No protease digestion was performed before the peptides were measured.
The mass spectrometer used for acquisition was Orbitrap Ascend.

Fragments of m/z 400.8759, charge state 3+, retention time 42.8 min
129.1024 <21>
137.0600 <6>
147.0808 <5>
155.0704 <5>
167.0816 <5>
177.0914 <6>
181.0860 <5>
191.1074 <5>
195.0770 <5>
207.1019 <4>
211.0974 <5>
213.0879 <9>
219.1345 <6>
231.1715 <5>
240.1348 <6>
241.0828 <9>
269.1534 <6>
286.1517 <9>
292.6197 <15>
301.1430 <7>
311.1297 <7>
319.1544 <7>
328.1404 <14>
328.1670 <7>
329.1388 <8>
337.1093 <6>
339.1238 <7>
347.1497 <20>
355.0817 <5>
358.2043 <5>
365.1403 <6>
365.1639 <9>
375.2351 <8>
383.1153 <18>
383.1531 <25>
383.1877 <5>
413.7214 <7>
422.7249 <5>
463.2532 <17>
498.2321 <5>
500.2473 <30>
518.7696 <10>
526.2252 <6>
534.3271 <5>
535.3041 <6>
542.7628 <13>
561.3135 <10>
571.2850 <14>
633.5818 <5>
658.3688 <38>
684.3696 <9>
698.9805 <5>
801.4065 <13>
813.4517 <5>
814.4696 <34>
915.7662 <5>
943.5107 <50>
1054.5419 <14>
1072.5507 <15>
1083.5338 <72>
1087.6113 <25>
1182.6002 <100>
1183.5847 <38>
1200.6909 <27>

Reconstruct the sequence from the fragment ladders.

The precursor sits at m/z 400.8759 with charge 3+, so the neutral mass is 1199.606 Da.

Reading the y ions from the C-terminus, with water plus a proton (19.018) as the start:
y2 219.1345: +200.1167 = perhaps L/I + S, or T + V (order unknown)
y3 375.2351: +156.1006 = R
y4 561.3135: +186.0784 = W
y5 658.3688: +97.0553 = P
y6 814.4696: +156.1008 = R
y7 943.5107: +129.0411 = E
y8 1072.5507: +129.0400 = E
Difference between MH+ and the last y ion: 128.06 = Q

So far the sequence reads QEERPWR<200.1167>, with masses in place of the unread parts.

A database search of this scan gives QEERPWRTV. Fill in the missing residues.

200.1167: TV, 200.116 by calculation
Total: 1199.605 Da calculated, 1199.606 Da from the precursor.

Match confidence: 0.99
Fragment assignments: y2 = 219.13, b2-NH3 = 241.08, y3-NH3 = 358.20, y3 = 375.24, y7-H2O++ = 463.25, b4-NH3 = 526.23, y4 = 561.31, y5 = 658.37, y6 = 814.47, y7 = 943.51, y8-H2O = 1054.54, y8 = 1072.55, b8 = 1083.53